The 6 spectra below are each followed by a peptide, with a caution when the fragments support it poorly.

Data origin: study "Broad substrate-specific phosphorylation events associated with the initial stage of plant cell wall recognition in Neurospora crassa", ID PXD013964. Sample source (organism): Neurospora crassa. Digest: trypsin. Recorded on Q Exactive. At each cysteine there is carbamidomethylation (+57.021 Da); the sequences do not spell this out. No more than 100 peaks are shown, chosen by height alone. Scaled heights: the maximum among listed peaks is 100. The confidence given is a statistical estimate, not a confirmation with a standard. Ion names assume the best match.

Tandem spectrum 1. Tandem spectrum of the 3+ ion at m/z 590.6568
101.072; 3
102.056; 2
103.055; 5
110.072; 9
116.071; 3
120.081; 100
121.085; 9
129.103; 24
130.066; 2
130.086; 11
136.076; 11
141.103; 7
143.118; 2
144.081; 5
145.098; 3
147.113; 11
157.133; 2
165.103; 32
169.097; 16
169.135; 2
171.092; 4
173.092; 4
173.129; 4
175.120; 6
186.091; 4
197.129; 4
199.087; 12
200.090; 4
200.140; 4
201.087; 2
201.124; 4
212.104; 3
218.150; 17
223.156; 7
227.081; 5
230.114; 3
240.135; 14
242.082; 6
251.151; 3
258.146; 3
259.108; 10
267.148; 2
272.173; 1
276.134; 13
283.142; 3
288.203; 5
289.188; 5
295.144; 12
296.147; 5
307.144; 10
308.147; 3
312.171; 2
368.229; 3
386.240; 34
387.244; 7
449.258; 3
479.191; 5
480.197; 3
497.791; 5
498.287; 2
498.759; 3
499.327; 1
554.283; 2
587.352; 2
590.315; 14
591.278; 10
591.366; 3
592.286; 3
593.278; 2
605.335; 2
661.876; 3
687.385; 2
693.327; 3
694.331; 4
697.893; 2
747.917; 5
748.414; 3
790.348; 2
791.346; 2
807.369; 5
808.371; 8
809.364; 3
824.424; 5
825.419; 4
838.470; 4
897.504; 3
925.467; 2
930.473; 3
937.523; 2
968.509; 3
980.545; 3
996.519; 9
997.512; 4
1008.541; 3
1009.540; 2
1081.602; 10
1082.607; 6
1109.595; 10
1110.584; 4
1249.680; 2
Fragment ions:
101.072 imm Q
102.056 imm E
120.081 imm F
121.085 imm F isotope
129.103 y1-H2O
130.086 y1-NH3
145.098 y3++
147.113 y1
200.140 y2-H2O
201.124 y2-NH3
218.150 y2
240.135 PAA internal
259.108 b2-NH3
276.134 b2
283.142 PNA internal
289.188 y3
368.229 y4-H2O
386.240 y4
387.244 y4 isotope
499.327 y5
605.335 y11++
661.876 y12++
747.917 y14++
748.414 y14++ isotope
Shortlist:
1. FQTALERE(me)PNALPAAK 0.35
2. FQTALE(me)REPNALPAAK 0.30
3. FQTALER(me)EPNALPAAK 0.25

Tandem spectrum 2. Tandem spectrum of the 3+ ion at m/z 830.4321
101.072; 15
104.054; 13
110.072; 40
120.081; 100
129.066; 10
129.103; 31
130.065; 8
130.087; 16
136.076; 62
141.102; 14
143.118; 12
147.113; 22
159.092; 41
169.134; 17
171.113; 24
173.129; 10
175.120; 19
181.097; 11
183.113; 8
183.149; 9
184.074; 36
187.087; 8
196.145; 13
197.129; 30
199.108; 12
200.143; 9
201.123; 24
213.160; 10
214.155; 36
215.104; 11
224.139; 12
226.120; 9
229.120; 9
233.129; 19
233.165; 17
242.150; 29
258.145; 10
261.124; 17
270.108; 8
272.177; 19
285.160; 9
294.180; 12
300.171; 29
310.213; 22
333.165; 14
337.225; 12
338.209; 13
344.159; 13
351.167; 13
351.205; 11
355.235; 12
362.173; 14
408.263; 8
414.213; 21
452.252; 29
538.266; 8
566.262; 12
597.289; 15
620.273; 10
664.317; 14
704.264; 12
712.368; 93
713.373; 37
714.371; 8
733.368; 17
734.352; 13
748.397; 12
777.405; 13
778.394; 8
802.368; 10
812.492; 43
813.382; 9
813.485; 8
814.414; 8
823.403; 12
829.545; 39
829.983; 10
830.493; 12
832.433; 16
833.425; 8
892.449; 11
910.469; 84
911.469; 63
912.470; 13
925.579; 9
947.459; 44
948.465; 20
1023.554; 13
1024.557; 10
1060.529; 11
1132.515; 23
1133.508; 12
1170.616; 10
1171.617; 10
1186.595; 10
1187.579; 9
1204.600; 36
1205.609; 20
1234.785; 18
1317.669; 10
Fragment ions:
110.072 imm H
120.081 imm F
129.103 y1-H2O
130.087 y1-NH3
136.076 imm Y
147.113 y1
258.145 ISG internal
270.108 PGD internal
294.180 y2
333.165 b3-H2O
344.159 TPY-H2O internal
351.205 y3
362.173 TPY internal
452.252 y4
566.262 PYTGF internal
597.289 PGDIVD internal
620.273 b6
712.368 y6
713.373 y6 isotope
714.371 y6 2nd isotope
733.368 b7
814.414 b8-H2O
832.433 b8
892.449 y8-H2O
910.469 y8
911.469 y8 isotope
912.470 y8 2nd isotope
947.459 b9
948.465 b9 isotope
1023.554 y9
1024.557 y9 isotope
1060.529 b10
1170.616 y10
1171.617 y10 isotope
1186.595 b12-H2O
1187.579 b12-NH3
1204.600 b12
1205.609 b12 isotope
1317.669 b13
Shortlist:
1. NVHPGDIVDISGIFLPTPYTGFK at M+2 0.99

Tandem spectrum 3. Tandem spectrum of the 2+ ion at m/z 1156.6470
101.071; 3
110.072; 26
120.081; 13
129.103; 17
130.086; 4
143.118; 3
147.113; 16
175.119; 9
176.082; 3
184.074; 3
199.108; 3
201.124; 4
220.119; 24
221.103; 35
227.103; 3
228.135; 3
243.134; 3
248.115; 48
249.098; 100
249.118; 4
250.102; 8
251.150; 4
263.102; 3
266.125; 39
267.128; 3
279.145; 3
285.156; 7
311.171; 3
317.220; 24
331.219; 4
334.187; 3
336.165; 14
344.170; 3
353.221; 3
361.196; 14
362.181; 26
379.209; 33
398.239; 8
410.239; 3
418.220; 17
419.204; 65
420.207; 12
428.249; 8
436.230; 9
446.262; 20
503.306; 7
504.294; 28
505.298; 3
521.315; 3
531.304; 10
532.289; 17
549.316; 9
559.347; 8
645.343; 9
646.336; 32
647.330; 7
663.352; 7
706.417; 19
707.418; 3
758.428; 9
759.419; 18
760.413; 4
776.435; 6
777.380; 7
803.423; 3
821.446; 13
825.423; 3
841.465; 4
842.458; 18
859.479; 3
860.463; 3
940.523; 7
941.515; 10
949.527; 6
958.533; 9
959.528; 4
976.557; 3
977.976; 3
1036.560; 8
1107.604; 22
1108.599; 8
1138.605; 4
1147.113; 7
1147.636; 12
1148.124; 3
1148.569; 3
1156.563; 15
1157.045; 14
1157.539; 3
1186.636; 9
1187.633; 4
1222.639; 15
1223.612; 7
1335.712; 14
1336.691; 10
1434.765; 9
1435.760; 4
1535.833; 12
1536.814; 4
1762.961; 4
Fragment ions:
101.071 a1
110.072 imm H
120.081 imm F
129.103 y1-H2O
130.086 y1-NH3
147.113 y1
201.124 TV internal
228.135 IN internal
243.134 LE internal
248.115 b2-H2O
249.098 b2-NH3
249.118 b2-H2O isotope
250.102 b2-NH3 isotope
251.150 HL internal
263.102 DF internal
266.125 b2
267.128 b2 isotope
285.156 GIN internal
317.220 y3
361.196 b3-H2O
362.181 b3-NH3
379.209 b3
398.239 LGIN internal
418.220 b4-H2O
419.204 b4-NH3
420.207 b4-NH3 isotope
428.249 y4-H2O
436.230 b4
446.262 y4
531.304 b5-H2O
532.289 b5-NH3
549.316 b5
559.347 y5
645.343 b6-H2O
646.336 b6-NH3
663.352 b6
706.417 y6
707.418 y6 isotope
758.428 b7-H2O
759.419 b7-NH3
776.435 b7
803.423 b15++
821.446 y7
859.479 b8-H2O
860.463 b8-NH3
949.527 y8
958.533 b9-H2O
959.528 b9-H2O isotope
976.557 b9
1036.560 y9
1107.604 y10
1108.599 y10 isotope
1147.113 precursor-H2O++
1147.636 precursor-NH3++
1186.636 b11-H2O
1187.633 b11-H2O isotope
1222.639 y11
1335.712 y12
1434.765 y13
1435.760 y13 isotope
1535.833 y14
1762.961 y16
Shortlist:
1. QHLGINLTVIDASKDFLEGLK at M+1 0.99

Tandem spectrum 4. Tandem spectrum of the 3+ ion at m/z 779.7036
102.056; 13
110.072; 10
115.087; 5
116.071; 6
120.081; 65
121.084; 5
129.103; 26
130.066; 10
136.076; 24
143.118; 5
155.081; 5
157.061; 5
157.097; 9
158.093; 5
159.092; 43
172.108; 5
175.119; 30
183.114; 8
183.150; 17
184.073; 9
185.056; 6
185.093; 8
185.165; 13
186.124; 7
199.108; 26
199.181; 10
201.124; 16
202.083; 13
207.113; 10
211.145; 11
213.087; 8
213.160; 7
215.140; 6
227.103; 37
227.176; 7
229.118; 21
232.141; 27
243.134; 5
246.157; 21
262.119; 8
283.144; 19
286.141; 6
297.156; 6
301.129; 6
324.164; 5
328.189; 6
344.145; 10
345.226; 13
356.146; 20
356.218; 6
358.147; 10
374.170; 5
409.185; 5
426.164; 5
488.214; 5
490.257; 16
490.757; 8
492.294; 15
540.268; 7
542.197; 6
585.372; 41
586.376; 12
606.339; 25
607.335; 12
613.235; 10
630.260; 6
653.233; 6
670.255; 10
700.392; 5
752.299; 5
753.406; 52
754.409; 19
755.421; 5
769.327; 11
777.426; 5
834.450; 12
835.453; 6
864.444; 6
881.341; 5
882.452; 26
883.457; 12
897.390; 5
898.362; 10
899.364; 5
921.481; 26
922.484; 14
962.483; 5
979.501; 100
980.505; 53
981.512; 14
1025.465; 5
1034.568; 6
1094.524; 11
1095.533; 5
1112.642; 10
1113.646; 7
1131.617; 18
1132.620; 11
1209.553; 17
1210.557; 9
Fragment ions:
102.056 imm E
120.081 imm F
121.084 imm F isotope
129.103 GV-CO internal
157.097 GV internal
158.093 y1-NH3
159.092 imm W
175.119 y1
184.073 b2-H2O
185.056 b2-NH3
185.093 DP-CO internal
185.165 VL-CO internal
199.108 PE-CO internal
201.124 VE-CO internal
202.083 b2
213.087 DP internal
213.160 VL internal
227.103 PE internal
229.118 VE internal
246.157 y2
262.119 FN internal
286.141 GVE internal
301.129 NW internal
328.189 VEV internal
344.145 LDD internal
345.226 y3
374.170 PEF internal
409.185 FNF internal
488.214 PEFN internal
490.257 y8++
490.757 y8++ isotope
492.294 y4
542.197 b5-NH3
606.339 y5
613.235 b6-NH3
630.260 b6
670.255 b7-NH3
753.406 y6
754.409 y6 isotope
769.327 b8-NH3
864.444 y7-H2O
882.452 y7
883.457 y7 isotope
897.390 b9-H2O
898.362 b9-NH3
899.364 b9-NH3 isotope
962.483 y8-NH3
979.501 y8
980.505 y8 isotope
981.512 y8 2nd isotope
1094.524 y9
1095.533 y9 isotope
1209.553 y10
1210.557 y10 isotope
Shortlist:
1. SNWGNAGVEVLDDPEFNFVAR at M+1 0.99

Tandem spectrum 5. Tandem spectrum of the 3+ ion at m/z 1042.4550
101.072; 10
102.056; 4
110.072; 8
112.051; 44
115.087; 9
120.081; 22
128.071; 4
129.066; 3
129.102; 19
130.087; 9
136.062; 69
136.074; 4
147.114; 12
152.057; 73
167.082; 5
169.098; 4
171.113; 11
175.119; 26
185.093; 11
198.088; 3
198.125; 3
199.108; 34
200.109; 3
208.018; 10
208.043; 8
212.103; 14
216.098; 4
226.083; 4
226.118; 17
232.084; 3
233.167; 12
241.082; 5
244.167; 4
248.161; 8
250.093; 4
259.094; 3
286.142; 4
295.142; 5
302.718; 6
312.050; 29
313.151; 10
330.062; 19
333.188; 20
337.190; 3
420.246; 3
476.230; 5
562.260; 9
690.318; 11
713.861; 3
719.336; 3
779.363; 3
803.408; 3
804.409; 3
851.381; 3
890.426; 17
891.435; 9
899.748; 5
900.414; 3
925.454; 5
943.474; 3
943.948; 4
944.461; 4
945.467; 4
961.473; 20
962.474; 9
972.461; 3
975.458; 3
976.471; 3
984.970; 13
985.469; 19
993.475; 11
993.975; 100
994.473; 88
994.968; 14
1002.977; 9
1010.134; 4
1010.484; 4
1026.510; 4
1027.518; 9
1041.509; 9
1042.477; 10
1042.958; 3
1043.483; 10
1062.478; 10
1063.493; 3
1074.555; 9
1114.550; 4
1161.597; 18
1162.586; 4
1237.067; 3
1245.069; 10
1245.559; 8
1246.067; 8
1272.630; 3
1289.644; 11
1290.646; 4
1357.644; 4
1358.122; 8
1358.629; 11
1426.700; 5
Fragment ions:
101.072 imm Q
110.072 imm H
171.113 a2
175.119 y1
199.108 b2
200.109 b2 isotope
216.098 y4-NH3++
295.142 b3-H2O
313.151 b3
333.188 y3
562.260 y5
690.318 y6
713.861 y13++
803.408 y7
804.409 y7 isotope
890.426 y8
891.435 y8 isotope
961.473 y9
962.474 y9 isotope
1074.555 y10
1161.597 y11
1245.069 y24-H3PO4++
1272.630 y12-NH3
1289.644 y12
1290.646 y12 isotope
1426.700 y13
Shortlist:
1. TPNPQS(ph)SSSSSQSQSQHQSLASIQNDSAR at M+1 0.15
2. TPNPQSS(ph)SSSSQSQSQHQSLASIQNDSAR at M+1 0.15
3. TPNPQSSSSSSQS(ph)QSQHQSLASIQNDSAR at M+1 0.15
4. TPNPQSSSSSSQSQS(ph)QHQSLASIQNDSAR at M+1 0.15

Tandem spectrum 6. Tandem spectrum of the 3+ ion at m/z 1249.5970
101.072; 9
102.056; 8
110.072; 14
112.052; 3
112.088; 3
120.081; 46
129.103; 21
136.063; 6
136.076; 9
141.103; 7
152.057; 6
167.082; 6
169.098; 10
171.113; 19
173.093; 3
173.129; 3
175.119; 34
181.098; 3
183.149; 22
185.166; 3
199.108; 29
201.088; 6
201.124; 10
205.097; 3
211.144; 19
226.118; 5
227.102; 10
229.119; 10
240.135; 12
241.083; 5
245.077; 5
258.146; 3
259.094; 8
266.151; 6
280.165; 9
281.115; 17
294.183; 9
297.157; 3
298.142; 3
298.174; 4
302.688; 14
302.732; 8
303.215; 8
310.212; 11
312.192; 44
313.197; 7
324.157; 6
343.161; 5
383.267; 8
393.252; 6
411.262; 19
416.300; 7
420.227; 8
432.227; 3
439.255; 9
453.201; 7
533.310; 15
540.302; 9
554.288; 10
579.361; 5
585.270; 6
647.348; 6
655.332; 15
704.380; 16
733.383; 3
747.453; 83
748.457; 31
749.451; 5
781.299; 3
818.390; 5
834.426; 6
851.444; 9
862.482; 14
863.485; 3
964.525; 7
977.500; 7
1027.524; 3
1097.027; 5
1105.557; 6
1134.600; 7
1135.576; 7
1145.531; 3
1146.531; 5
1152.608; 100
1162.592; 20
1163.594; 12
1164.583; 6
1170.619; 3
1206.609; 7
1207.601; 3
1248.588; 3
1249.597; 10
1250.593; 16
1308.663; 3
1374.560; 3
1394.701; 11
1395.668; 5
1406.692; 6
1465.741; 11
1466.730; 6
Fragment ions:
101.072 imm Q
102.056 imm E
112.088 imm R-NH3
136.076 imm Y
171.113 a2
175.119 y1
181.098 b2-H2O
199.108 b2
280.165 PLS-H2O internal
294.183 b3-H2O
298.174 PLS internal
303.215 y2
310.212 PIV internal
312.192 b3
313.197 b3 isotope
343.161 IND internal
383.267 a4
393.252 b4-H2O
411.262 b4
416.300 y3
439.255 PIVE internal
540.302 b5
579.361 y4
655.332 b6
733.383 y13++
747.453 y6
748.457 y6 isotope
818.390 b7
862.482 y7
863.485 y7 isotope
977.500 y8
1105.557 y9
1206.609 y10
1394.701 y12
1465.741 y13
Shortlist:
1. TPIVEDYSAGNINDITS(ph)PLSLASTTQDDPAYLKR at M+1 0.50
2. TPIVEDYSAGNINDITSPLS(ph)LASTTQDDPAYLKR at M+1 0.20
3. TPIVEDYSAGNINDIT(ph)SPLSLASTTQDDPAYLKR at M+1 0.10
4. TPIVEDYS(ph)AGNINDITSPLSLASTTQDDPAYLKR at M+1 0.10